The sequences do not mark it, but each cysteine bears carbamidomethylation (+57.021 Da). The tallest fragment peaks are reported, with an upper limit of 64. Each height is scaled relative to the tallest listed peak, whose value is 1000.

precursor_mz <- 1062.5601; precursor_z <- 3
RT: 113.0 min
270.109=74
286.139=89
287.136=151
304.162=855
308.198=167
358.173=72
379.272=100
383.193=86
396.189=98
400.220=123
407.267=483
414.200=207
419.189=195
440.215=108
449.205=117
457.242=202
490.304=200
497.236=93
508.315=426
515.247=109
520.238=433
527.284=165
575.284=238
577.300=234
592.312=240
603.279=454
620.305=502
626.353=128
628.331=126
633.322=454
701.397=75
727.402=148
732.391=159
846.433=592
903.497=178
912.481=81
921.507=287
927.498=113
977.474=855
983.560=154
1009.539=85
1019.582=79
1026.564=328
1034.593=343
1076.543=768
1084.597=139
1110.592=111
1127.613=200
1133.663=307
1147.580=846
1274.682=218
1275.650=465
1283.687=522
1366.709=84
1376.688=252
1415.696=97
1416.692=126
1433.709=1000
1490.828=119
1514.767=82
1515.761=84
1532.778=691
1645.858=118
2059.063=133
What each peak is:
mz,ion
1433.709,y13
304.162,y2
977.474,y8
1147.580,y10
1076.543,y9
1532.778,y14
846.433,y7
1283.687,y24^2+
620.305,b5
407.267,int. PPLV
1275.650,y11
603.279,b5-17
633.322,y5
520.238,y4
508.315,int. PPLVT
1026.564,b9
1376.688,y12
592.312,a5
1274.682,y24-18^2+
414.200,int. PTSQ
457.242,b4
1127.613,b10
419.189,y3
308.198,int. PPL
527.284,int. PTSQI
732.391,y6
287.136,b2
2059.063,y19
626.353,int. PTSQIV
1416.692,y13-17
400.220,b3
1645.858,y15
449.205,int. DLGY
927.498,b8
1110.592,b10-17
440.215,b4-17
1415.696,y13-18
286.139,int. DLG
383.193,b3-17
1009.539,b9-17
1515.761,y14-17
1514.767,y14-18
270.109,b2-17
358.173,int. GTQA
Putative IDs:
- [+43.0058]-KDLGYPPLVTPTSQIVGTQAVMNVLTDER - 45%
- K[+43.0058]DLGYPPLVTPTSQIVGTQAVMNVLTDER - 45%
Same sequence; the site is what is uncertain.

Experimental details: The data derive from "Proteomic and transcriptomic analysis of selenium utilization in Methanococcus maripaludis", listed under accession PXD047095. Material from Methanococcus maripaludis was analysed. Protein digestion was performed with trypsin. MS instrument: Q Exactive | fragmentation: HCD.